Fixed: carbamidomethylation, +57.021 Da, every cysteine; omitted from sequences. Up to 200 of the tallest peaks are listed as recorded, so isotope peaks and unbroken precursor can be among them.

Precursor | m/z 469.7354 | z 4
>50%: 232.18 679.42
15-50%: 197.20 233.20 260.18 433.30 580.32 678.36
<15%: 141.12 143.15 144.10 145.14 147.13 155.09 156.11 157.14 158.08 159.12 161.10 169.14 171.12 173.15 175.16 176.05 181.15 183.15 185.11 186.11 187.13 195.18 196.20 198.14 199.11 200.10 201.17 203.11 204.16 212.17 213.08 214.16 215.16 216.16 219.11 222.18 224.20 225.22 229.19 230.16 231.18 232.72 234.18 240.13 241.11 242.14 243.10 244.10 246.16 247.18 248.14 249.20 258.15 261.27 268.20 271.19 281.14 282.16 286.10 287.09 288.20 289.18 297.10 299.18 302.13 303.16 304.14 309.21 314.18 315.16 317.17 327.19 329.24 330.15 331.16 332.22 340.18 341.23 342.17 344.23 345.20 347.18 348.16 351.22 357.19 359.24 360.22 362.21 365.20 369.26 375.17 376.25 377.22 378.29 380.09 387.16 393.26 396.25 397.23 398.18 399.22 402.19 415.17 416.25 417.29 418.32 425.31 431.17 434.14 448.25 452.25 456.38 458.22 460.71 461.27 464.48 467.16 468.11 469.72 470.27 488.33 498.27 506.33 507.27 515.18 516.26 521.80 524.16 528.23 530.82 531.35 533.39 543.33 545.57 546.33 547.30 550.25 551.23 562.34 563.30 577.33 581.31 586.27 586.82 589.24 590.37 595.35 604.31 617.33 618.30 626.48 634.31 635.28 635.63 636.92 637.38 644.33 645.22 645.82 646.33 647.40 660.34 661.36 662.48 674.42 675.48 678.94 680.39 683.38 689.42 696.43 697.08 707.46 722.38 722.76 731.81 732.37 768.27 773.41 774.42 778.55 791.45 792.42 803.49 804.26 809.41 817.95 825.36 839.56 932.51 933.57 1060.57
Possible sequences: {"QIGDATTEKEEKEELR": 0.99}
Mods: none
Formula: C77H130N22O32
Precursor mass error: -5.1 ppm
Intensity explained: 12%
Cleavages seen: 9 of 15
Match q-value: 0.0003
Protein: Uncharacterized protein (AB1Y20_014378, A0AB34IGV5)
Protein positions: 39-54
Species: Prymnesium parvum
Order not fixed by the main ion series: Q1-I2, G3-T6, T7-K9
Annotation: 175.16 [y1]; 214.16 [a2]; 224.20 [b2-H2O]; 242.14 [b2]; 288.20 [y2]; 396.25 [b4-H2O]; 417.29 [y3]; 418.32 [y3 M+1]; 546.33 [y4]; 547.30 [y4 M+1]; 586.27 [b6]; 645.82 [y10++]; 674.42 [y5]; 675.48 [y5 M+1]; 803.49 [y6]; 932.51 [y7]; 933.57 [y7 M+1]

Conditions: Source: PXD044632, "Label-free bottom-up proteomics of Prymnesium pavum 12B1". The sample originates from Prymnesium parvum. Sample conditions: strain: 12B1; material: lyophilized cell pellet; extract: tryptic peptides (urea/SDS lysate). Protease used: trypsin. Instrument: Orbitrap Fusion (fragmentation by HCD). Expect fragment mass errors of up to 0.5 m/z.